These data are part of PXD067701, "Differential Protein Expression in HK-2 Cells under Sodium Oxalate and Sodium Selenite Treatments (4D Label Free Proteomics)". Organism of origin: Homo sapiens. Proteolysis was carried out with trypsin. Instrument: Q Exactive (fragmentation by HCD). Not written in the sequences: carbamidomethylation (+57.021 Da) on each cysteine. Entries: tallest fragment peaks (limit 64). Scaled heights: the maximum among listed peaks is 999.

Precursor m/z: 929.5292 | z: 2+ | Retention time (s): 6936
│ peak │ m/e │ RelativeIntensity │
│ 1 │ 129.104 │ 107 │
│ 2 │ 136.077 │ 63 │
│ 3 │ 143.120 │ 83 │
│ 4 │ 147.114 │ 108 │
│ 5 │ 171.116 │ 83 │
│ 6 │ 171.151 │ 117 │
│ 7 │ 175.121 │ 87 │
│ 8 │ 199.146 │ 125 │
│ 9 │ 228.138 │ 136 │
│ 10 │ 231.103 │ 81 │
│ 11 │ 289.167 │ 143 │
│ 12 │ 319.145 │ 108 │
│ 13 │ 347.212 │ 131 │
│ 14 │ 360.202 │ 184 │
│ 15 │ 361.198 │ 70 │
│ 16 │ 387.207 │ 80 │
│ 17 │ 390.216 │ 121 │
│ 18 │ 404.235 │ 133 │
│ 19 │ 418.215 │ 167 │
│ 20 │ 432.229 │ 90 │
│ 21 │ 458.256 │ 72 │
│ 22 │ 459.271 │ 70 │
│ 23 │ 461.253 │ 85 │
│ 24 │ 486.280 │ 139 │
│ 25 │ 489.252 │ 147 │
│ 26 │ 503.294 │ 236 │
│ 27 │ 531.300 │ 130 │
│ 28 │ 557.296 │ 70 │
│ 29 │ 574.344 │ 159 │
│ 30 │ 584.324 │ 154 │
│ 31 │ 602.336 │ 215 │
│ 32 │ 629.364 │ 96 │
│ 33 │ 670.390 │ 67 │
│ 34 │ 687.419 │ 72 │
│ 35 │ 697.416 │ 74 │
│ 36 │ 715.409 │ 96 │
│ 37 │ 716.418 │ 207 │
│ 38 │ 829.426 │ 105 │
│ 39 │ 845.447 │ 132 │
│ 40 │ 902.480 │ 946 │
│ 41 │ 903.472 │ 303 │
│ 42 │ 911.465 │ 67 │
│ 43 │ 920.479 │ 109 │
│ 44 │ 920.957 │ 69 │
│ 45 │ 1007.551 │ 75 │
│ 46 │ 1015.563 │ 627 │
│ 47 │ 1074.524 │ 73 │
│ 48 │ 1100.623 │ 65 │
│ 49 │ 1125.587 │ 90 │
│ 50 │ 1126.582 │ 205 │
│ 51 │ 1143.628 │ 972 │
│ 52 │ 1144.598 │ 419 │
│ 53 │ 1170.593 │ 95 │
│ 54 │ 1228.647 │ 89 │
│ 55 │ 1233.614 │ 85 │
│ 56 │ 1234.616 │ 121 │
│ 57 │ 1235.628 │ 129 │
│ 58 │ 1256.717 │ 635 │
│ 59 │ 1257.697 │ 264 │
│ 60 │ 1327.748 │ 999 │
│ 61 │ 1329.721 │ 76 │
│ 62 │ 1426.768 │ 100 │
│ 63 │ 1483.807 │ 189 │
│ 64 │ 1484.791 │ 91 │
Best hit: LGGFGVAIQLGESGLVAGGR [very strong]
PTMs: none
Monoisotopic mass: 1857.0108 Da
Protein: Peripheral plasma membrane protein CASK (CASK, O14936)
Residues: 160-179
Organism: Homo sapiens
Matched peaks: 175.12 = y1, 289.17 = y3, 360.20 = y4, 459.27 = y5, 716.42 = y8, 845.45 = y9, 902.48 = y10, 1015.56 = y11, 1143.63 = y12, 1256.72 = y13, 1327.75 = y14, 171.12 = b2, 228.14 = b3, 432.23 = b5, 531.30 = b6, 602.34 = b7, 715.41 = b8, 1126.58 = y12-NH3, 584.32 = b7-H2O, 697.42 = b8-H2O, 1125.59 = b12-NH3, 143.12 = a2, 404.24 = a5, 574.34 = a7, 319.15 = int GGFG